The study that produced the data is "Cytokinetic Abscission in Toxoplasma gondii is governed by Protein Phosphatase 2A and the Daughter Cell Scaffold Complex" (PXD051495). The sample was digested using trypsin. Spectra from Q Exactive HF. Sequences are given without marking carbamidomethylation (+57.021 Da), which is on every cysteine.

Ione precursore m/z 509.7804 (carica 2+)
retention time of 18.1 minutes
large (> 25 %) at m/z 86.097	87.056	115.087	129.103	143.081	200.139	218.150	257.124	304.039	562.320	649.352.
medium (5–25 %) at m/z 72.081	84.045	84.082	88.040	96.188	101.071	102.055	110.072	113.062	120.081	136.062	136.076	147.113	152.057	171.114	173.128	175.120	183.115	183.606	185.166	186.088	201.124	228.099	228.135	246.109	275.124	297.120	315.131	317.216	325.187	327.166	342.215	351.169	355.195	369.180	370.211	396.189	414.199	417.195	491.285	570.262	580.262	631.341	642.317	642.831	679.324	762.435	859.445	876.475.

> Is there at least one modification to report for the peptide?
No, none.

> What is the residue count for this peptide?
11 amino acid residues.

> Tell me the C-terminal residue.
Alanine, written A.

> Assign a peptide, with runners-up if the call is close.
AANLSASSVKA 0.99

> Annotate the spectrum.
649.352 = y7, 87.056 = imm N, 257.124 = b3, 86.097 = imm L/I, 115.087 = a2, 143.081 = b2, 200.139 = y2-18, 218.150 = y2, 562.320 = y6, 84.082 = imm K-17, 72.081 = imm V, 762.435 = y8, 876.475 = y9, 228.135 = NL internal, 186.088 = AN internal, 491.285 = y5, 342.215 = a4, 317.216 = y3, 201.124 = y2-17, 859.445 = y9-17, 370.211 = b4, 228.099 = SAS-18 internal, 631.341 = y7-18, 246.109 = SAS internal

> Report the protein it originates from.
non-specific serine/threonine protein kinase (TGME49_263070, S8GMD6), residues 529 to 539.

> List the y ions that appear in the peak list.
y2, y3, y5, y6, y7, y8 and y9.